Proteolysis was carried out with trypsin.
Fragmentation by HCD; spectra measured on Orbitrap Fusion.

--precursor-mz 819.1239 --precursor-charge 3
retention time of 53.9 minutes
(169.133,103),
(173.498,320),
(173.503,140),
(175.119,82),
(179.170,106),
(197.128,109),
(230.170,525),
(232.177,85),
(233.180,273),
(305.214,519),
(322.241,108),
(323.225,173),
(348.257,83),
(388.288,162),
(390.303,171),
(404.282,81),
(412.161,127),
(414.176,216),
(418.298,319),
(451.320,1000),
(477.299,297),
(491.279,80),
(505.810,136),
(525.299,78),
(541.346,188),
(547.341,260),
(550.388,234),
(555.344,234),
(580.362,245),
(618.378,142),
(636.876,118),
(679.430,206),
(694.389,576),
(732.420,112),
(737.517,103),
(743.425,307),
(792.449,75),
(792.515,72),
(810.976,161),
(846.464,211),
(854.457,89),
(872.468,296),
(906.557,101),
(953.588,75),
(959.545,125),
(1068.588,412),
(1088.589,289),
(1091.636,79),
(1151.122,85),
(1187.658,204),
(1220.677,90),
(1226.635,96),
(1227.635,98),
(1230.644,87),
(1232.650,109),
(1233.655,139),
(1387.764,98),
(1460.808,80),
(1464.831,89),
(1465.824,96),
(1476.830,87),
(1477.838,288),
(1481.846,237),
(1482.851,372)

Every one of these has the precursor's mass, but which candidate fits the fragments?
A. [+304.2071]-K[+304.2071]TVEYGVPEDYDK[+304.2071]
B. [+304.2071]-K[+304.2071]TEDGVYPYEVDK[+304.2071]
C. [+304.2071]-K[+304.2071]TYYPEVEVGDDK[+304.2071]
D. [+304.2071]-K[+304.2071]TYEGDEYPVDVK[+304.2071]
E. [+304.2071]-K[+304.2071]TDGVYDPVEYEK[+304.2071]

Option: E; peptide: [+304.2071]-K[+304.2071]TDGVYDPVEYEK[+304.2071]. The number of matched b and y ions is 3 for A, 2 for B, 2 for C, 3 for D and 14 for E.

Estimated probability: 0.99
Fragment matches: 305.214 is intact tag, 451.320 is y1, 477.299 is b3^2, 505.810 is b4^2, 555.344 is b5^2, 580.362 is y2, 636.876 is b6^2, 694.389 is b7^2, 737.517 is b1, 743.425 is y3, 792.449 is b9^2, 854.457 is y4-18, 872.468 is y4, 953.588 is b3, 1068.588 is y6, 1387.764 is b7
Probably co-isolated: [+304.2071]-LEANNLEVK[+304.2071], charge 2, m/z 819.49; its peaks: 547.341 is b2, 550.388 is y2, 618.378 is b3, 679.430 is y3, 732.420 is b4, 792.515 is y4, 846.464 is b5, 906.557 is y5, 959.545 is b6, 1088.589 is b7, 1091.636 is y7, 1187.658 is b8, 1220.677 is y8